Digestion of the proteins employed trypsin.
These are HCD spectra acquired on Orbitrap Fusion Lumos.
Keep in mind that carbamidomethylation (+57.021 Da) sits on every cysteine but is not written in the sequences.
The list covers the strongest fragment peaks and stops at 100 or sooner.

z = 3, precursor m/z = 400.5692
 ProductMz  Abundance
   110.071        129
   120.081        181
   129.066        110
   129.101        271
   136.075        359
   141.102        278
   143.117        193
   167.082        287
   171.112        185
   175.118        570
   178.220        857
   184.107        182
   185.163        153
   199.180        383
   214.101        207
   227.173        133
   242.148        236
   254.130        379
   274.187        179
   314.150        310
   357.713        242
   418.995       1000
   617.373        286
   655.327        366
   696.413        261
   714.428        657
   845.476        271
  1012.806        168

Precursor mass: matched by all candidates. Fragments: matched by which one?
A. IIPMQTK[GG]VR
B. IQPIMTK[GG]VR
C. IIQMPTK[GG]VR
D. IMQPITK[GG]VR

Choice C (IIQMPTK[GG]VR). Count the b and y ions that match: 4 for A, 4 for B, 7 for C and 3 for D.

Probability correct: 99%
What each peak is:
  714.428 y5
  175.118 y1
  199.180 a2
  617.373 y4
  845.476 y6
  696.413 y5-H2O
  357.713 y5++
  274.187 y2
  227.173 b2